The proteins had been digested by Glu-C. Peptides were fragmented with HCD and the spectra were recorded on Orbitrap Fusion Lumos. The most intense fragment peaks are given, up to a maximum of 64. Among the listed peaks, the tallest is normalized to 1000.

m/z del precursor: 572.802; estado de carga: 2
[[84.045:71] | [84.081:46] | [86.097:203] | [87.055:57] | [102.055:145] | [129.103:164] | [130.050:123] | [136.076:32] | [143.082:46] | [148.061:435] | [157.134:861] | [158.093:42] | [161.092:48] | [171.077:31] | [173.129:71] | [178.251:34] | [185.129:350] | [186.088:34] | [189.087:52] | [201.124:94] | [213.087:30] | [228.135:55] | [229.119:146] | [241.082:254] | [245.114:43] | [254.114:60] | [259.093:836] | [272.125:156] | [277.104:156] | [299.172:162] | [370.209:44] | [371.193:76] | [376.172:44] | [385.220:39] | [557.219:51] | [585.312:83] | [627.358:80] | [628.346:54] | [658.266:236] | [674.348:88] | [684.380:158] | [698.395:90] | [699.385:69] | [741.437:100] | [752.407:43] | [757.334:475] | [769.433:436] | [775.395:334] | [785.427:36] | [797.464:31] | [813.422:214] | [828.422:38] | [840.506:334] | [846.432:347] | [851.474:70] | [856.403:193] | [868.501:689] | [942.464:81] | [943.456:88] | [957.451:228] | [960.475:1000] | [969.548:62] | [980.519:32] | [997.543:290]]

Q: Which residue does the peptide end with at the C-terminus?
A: Glutamate (E).

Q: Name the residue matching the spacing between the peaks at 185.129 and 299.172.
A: gap=114.043; residue=asparagine (N); residue mass=114.043

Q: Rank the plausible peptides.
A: ALNATRAAVEE 0.99

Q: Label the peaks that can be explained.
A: y1 at 148.061 | y2 at 277.104 | y3 at 376.172 | y6 at 674.348 | y7 at 775.395 | y8 at 846.432 | y9 at 960.475 | b2 at 185.129 | b3 at 299.172 | b4 at 370.209 | b6 at 627.358 | b7 at 698.395 | b8 at 769.433 | b8^2+ at 385.220 | b9 at 868.501 | b10 at 997.543 | y1-H2O at 130.050 | y2-H2O at 259.093 | y8-H2O at 828.422 | y9-H2O at 942.464 | y9-NH3 at 943.456 | b8-NH3 at 752.407 | b9-NH3 at 851.474 | b10-NH3 at 980.519 | a2 at 157.134 | a8 at 741.437 | a9 at 840.506 | a10 at 969.548 | AA internal at 143.082 | NA-CO internal at 158.093 | NA internal at 186.088 | VE-CO internal at 201.124 | LN internal at 228.135 | VE internal at 229.119 | AAVE internal at 371.193 | imm E-H2O at 84.045 | imm L/I at 86.097 | imm N at 87.055 | imm E at 102.055

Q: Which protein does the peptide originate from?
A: 60 kDa heat shock protein, mitochondrial (HSPD1, P10809), residues 424 to 434.